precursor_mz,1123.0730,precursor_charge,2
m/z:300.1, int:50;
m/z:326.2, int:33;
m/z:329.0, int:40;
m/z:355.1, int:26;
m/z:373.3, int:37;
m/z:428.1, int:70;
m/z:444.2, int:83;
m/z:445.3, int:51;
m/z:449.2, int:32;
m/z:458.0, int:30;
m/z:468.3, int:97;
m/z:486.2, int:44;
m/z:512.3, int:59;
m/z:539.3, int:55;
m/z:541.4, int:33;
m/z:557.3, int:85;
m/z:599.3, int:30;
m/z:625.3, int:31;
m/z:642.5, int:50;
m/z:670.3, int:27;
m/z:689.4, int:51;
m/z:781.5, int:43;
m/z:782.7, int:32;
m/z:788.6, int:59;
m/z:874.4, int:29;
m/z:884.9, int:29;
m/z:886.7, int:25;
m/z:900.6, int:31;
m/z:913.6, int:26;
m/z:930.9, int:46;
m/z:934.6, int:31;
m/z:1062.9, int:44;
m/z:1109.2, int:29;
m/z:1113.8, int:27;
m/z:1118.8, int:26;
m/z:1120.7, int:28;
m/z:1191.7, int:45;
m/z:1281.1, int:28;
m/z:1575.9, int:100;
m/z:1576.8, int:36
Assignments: y4 = 444.2, y7 +GST = 689.4, y13 = 1191.7, y17 = 1575.9, y17++ = 788.6, b3 +IEG = 300.1, b5 +AD = 486.2, b6 +L = 599.3, b7 +A = 670.3, b5-H2O = 468.3, prec-H2O++ = 1113.8, y17 isotope = 1576.8
Peptide matches:
- IEGADLAPSLSGGMSGIGSTPSLK [90%]
Chemical formula: C95H161N25O35S; Theoretical neutral mass: 2244.1308 Da; Species: Methylorubrum extorquens; Residues whose order the peaks leave open: I1-G3, A4-D5, P8-S11, G12-I17, G18-T20, P21-K24

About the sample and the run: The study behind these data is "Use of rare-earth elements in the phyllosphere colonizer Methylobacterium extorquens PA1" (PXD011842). The sample was obtained from Methylorubrum extorquens PA1. The sample: strain: PA1; material: bacterial cells; setting: in planta (Arabidopsis thaliana phyllosphere). The protease here was trypsin. Note that the data were acquired on Orbitrap Fusion with HCD fragmentation. Fragment m/z values are accurate only to about 0.5.